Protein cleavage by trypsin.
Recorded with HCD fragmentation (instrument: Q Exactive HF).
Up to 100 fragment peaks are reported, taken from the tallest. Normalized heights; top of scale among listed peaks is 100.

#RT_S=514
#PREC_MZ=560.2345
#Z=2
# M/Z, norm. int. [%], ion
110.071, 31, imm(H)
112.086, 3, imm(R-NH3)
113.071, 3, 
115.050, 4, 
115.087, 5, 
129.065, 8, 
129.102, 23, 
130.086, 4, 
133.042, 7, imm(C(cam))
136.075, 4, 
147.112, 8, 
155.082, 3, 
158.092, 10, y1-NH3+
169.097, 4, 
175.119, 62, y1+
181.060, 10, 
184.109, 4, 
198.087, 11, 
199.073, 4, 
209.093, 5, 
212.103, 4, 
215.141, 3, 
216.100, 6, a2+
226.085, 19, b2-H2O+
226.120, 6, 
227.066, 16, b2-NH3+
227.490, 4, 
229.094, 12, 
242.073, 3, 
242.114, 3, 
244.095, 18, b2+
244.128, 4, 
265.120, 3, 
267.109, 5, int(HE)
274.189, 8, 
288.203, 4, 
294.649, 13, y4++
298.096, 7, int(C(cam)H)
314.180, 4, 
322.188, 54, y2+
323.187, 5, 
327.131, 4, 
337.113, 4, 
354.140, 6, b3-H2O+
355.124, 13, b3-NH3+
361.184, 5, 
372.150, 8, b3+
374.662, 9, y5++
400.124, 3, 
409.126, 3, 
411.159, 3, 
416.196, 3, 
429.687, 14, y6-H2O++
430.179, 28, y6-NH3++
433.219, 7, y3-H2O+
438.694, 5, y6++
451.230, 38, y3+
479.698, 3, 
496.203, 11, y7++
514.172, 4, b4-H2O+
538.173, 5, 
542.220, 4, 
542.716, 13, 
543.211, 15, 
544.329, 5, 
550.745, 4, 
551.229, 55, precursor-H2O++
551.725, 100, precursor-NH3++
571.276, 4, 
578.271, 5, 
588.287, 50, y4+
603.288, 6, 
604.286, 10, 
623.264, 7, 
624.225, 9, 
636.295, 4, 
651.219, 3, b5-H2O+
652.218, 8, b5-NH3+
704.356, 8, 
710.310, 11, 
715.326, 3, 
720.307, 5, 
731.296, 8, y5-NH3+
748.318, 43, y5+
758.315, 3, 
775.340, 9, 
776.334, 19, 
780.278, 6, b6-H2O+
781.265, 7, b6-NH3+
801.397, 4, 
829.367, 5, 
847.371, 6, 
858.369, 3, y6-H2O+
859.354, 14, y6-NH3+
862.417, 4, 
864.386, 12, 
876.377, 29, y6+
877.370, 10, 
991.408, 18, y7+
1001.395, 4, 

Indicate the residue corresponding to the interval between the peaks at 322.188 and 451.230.
Delta = 129.042; match: glutamate (E) (residue mass 129.043).

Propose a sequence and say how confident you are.
QDQC(cam)HEFR [99%]

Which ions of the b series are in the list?
b2 and b3.

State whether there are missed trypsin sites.
Missed sites: 0.